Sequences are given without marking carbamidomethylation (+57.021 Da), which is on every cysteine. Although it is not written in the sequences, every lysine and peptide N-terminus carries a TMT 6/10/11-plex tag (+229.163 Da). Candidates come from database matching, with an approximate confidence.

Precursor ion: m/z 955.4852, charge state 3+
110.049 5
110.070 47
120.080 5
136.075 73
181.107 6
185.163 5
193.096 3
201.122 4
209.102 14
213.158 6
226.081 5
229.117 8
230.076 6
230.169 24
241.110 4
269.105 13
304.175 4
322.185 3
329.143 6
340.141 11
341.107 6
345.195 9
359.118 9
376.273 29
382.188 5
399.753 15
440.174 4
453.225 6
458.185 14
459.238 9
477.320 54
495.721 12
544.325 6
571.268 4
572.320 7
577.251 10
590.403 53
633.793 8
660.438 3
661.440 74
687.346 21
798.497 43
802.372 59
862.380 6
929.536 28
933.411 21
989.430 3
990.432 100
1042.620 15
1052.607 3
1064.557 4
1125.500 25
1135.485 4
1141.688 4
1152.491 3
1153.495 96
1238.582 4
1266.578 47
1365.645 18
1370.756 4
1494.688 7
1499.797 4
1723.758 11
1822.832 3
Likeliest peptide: DNLDDMGYIVENDVIMHAITK (50%) or DNLDDMGYIVENDVIMHALTK (50%)
Observed mass: 2863.434 Da
Annotated peaks (best match):
110.070 → imm H
136.075 → imm Y
181.107 → int. HA-CO
185.163 → int. IV-CO
201.122 → int. LD-CO
209.102 → int. HA
213.158 → int. IV
229.117 → int. LD
230.076 → int. ND
230.169 → whole tag
241.110 → int. MH-CO
269.105 → int. MH
322.185 → int. HAI
329.143 → int. NDV
340.141 → int. MHA
341.107 → int. END-H2O
345.195 → b1
359.118 → int. END
376.273 → y1
382.188 → int. IMH
399.753 → y5++
453.225 → int. IMHA
458.185 → int. NLDD
459.238 → b2
477.320 → y2
544.325 → a3
572.320 → b3
590.403 → y3
661.440 → y4
687.346 → b4
798.497 → y5
802.372 → b5
929.536 → y6
933.411 → b6
990.432 → b7
1042.620 → y7
1125.500 → a8
1135.485 → b8-H2O
1141.688 → y8
1153.495 → b8
1238.582 → a9
1266.578 → b9
1365.645 → b10
1370.756 → y10
1494.688 → b11
1499.797 → y11
1723.758 → b13
1822.832 → b14

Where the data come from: Digestion was done with trypsin. Dissociation method: HCD.